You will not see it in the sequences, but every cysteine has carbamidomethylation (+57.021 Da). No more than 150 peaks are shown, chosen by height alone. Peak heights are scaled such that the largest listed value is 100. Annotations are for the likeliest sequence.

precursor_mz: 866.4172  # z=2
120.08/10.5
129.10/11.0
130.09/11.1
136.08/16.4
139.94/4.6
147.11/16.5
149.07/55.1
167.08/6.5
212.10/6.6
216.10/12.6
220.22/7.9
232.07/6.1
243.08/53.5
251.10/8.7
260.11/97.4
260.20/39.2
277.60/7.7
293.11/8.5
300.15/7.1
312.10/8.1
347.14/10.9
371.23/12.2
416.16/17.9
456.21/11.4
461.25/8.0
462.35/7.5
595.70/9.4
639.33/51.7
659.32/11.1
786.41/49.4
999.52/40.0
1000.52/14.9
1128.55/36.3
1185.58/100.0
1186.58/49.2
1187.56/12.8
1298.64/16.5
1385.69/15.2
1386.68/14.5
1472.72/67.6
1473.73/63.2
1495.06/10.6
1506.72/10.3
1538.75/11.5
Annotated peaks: y1 147.11, y2 260.20, y5 639.33, y6 786.41, y8 999.52, y9 1128.55, y10 1185.58, y11 1298.64, y12 1385.69, y13 1472.72, b2 260.11, b3 347.14, y1-H2O 129.10, y1-NH3 130.09, y3-H2O 371.23, b2-NH3 243.08, b4-H2O 416.16, internal QS 216.10, internal SY 251.10, internal YE 293.11, internal LGE 300.15, immonium F 120.08, immonium Y 136.08, y8+i 1000.52, y10+i 1186.58, y10+2i 1187.56, y12+i 1386.68, y13+i 1473.73
Candidate: MQSSLGENVFSYELK
Probability correct: 99%
Calculated mass: 1730.8185 Da; Precursor error: +0.8 ppm; Bonds covered: 10 of 14; Residues whose order the peaks leave open: M1-Q2, N8-V9, S11-E13

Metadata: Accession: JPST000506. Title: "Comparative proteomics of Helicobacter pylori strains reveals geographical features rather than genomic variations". Recorded for this sample: organism: Helicobacter pylori. Protease used: trypsin.